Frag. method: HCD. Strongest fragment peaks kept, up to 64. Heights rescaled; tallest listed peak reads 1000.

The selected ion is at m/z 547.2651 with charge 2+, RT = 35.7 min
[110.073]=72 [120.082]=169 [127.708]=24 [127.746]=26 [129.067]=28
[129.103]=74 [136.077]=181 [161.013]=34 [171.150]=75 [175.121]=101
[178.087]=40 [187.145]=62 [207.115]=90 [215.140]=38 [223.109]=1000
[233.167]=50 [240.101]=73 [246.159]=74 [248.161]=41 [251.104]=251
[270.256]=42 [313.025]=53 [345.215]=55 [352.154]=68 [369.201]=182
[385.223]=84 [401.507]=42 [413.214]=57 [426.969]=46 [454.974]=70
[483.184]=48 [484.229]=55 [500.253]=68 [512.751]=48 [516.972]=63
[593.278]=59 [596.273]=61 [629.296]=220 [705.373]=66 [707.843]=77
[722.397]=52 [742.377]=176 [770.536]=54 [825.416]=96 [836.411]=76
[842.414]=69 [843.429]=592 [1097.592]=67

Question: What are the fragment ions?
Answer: {"y2 +TK": 248.161, "y3 +H": 385.223, "y4 +D": 500.253, "y5 +E": 629.296, "y6 +L": 742.377, "y7 +T": 843.429, "b2 +SY": 251.104, "b3 +T": 352.154, "y1-H2O": 129.103, "y7-H2O": 825.416, "y7-H2O 2+": 413.214, "a2": 223.109, "int TL-CO": 187.145, "int TL": 215.140, "imm(H)": 110.073, "imm(Y)": 136.077}

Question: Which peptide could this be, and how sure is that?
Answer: SYTLEDHTK
Certainty: 0.99

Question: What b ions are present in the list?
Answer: b2 and b3.

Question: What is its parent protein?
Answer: Kelch-like ECH-associated protein 1 (KEAP1, Q14145), residues 53 to 61.

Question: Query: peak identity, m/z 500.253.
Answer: That peak, m/z 500.253, is y4: the last 4 residues (DHTK), charge 1+.

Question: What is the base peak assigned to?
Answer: m/z: 223.109 | Ion: a2 | Description: the first 2 residues (SY), charge 1+, minus CO